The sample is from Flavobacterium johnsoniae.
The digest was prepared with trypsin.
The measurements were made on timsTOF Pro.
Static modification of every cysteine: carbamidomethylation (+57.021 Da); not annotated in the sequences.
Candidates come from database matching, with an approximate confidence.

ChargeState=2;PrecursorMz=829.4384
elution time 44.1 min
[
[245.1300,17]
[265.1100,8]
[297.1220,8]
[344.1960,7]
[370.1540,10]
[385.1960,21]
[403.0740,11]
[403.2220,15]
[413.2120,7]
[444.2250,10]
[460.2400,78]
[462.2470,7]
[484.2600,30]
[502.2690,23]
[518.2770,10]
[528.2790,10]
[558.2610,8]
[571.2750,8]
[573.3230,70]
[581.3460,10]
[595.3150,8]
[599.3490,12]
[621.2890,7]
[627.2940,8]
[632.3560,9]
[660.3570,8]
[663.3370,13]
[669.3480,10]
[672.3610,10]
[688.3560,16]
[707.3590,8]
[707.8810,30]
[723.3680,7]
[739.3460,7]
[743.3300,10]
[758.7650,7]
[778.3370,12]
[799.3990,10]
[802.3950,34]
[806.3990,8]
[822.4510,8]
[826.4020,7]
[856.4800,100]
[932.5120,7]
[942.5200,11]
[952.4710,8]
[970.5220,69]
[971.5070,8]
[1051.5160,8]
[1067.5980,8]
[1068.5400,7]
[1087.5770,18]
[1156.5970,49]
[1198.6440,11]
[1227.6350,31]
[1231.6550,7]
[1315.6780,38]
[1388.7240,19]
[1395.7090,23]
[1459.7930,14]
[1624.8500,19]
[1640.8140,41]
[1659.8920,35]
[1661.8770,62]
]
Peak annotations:
mz,ion
856.4800,y8
460.2400,y4
573.3230,y5
970.5220,y9
1156.5970,y10
802.3950,b7
1227.6350,y11
484.2600,b5-18
1395.7090,y13-18
502.2690,b5
245.1300,b2
688.3560,b6
1198.6440,b11
444.2250,internal VSAW
660.3570,a6
707.3590,y13(2+)
344.1960,b3
Sequences that fit:
  MIVSAWNPSVLPDTK (0.50)
  MLVSAWNPSVLPDTK (0.50)
I/L variants: identical fragment masses.